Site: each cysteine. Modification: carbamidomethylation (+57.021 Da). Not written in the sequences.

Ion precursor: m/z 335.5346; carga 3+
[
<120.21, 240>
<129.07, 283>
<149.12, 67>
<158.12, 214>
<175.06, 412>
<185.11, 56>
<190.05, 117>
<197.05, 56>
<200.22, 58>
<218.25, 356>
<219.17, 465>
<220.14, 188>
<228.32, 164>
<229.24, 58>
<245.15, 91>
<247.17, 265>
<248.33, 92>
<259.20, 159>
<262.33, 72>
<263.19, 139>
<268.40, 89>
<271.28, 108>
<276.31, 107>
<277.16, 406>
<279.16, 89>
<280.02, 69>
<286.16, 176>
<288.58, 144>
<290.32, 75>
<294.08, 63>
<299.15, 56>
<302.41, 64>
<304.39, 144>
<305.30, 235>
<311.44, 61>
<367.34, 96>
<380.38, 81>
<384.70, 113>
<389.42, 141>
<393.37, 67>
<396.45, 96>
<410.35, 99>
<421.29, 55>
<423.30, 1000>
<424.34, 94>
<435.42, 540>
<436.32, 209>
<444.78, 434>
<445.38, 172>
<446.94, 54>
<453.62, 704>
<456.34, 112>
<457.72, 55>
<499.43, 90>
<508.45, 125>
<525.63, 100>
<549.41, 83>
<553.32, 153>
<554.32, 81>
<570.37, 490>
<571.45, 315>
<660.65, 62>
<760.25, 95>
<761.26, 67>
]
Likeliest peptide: VKVENLFR 98%
PTMs: none | Formula: C46H77N13O12 | Calculated mass: 1003.5815 Da | Intensity explained: 35% | Bonds covered: 5 of 7 | Observed mass: 1003.582 Da
Explained peaks: 453.62 [y7^2], 435.42 [y3], 570.37 [b5], 175.06 [y1], 218.25 [y3^2], 120.21 [immonium F], 305.30 [y2-NH3], 158.12 [y1-NH3], 436.32 [y3 isotope], 228.32 [b2], 389.42 [y6^2], 456.34 [b4], 549.41 [y4], 200.22 [a2]

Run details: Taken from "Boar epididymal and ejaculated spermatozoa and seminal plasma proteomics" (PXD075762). The sample was prepared from Sus scrofa domesticus. The study characterises the proteomes of boar epididymal spermatozoa, ejaculated spermatozoa and seminal plasma to identify seminal plasma proteins bound to ejaculated sperm. Pooled samples from several boars were separated by SDS-PAGE into 20 gel bands each, and each band was analysed by nanoLC-MS/MS, in technical triplicate for the sperm samples. Experimental condition: strain: Pietrain; material: epididymal spermatozoa; health: mature fertile; fraction: gel band 16; extract: SDS extraction, SDS-PAGE in-gel tryptic digest. The digesting enzyme was trypsin. Data were collected with CID fragmentation on LTQ Orbitrap Velos. The fragment scans are low resolution (about ±0.5 m/z).